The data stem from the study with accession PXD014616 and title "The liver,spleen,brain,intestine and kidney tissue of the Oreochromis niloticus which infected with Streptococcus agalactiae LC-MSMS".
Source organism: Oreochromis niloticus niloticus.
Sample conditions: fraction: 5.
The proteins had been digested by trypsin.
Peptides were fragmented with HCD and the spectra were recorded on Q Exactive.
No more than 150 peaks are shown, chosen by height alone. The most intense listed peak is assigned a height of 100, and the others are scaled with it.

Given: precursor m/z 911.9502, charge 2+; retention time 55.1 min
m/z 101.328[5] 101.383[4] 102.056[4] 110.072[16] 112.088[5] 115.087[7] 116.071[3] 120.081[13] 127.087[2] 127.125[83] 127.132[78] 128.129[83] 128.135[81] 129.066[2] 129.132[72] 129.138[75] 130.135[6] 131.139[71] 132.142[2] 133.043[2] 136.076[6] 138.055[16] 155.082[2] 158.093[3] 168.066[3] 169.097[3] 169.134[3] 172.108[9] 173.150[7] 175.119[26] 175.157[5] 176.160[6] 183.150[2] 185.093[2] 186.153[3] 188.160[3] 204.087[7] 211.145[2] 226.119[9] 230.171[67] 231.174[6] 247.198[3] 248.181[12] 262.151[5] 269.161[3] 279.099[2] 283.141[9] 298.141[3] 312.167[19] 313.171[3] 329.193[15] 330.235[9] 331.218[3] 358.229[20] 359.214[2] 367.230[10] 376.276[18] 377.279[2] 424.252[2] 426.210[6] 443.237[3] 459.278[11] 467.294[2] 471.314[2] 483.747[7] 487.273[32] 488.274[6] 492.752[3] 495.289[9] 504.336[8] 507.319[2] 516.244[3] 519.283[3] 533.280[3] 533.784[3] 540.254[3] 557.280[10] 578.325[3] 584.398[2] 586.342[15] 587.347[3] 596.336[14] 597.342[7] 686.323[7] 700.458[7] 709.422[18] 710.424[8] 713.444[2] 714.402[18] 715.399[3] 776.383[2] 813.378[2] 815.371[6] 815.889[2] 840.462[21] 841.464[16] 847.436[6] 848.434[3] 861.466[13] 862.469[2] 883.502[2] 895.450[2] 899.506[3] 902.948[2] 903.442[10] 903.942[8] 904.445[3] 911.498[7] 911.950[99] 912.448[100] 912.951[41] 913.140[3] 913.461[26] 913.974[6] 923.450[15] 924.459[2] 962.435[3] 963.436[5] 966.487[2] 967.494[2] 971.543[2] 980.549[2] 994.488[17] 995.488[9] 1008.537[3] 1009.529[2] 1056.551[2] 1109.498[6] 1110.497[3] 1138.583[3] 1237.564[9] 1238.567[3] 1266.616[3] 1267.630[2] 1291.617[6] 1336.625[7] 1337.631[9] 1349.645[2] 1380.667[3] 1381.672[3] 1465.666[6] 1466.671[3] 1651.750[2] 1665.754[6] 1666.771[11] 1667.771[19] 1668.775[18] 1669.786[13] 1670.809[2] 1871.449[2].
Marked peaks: y1 at 175.119, y3 at 329.193, y4 at 443.237, y5 at 557.280, y6 at 686.323, y7 at 815.371, y8 at 962.435, y9 at 1109.498, y10 at 1237.564, y11 at 1336.625, y12 at 1465.666, b1 at 358.229, b2 at 487.273, b3 at 586.342, b4 at 714.402, b5 at 861.466, b6 at 1008.537, b8 at 1266.616, b9 at 1380.667, y1-NH3 at 158.093, y3-NH3 at 312.167, y4-NH3 at 426.210, y5-NH3 at 540.254, a1 at 330.235, a2 at 459.278, a6 at 980.549, prec-H2O 2+ at 902.948, prec-NH3 2+ at 903.442, prec 2+ at 911.950, imm. E at 102.056, imm. R-NH3 at 112.088, imm. F at 120.081, cleaved tag at 230.171, tag reporter at 127.125, tag reporter at 127.132, tag reporter at 128.129, tag reporter at 128.135, tag reporter at 129.132, tag reporter at 129.138, tag reporter at 130.135, tag reporter at 131.139, tag reporter isotope at 132.142, cleaved tag isotope at 231.174, y3-NH3 isotope at 313.171, b2 isotope at 488.274, b3 isotope at 587.347, b4 isotope at 715.399, b5 isotope at 862.469, prec-NH3 2+ isotope at 903.942, prec-NH3 2+ 2nd isotope at 904.445, prec 2+ isotope at 912.448, prec 2+ 2nd isotope at 912.951, prec 2+ 3rd isotope at 913.461, y9 isotope at 1110.497, y10 isotope at 1238.567, b8 isotope at 1267.630, y11 isotope at 1337.631, b9 isotope at 1381.672, y12 isotope at 1466.671
Shortlist: {"(tmt)-QEVQFFEENNPGR": "99%"}
Mods: a TMT 6/10/11-plex tag on the N-terminus
Molecular formula: C77[13C]4H120N21[15N]O26
Theoretical neutral mass: 1821.8849 Da
Error: +0.5 ppm
Intensity explained: 70%
Backbone bonds with an ion: 11 of 12
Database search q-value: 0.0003
Source protein: Transporter associated with antigen processing, subunit type t, teleost specific (tap2t, I3KP44)
Residues: 282-294
Organism: Oreochromis niloticus
Order taken from the database: P11-G12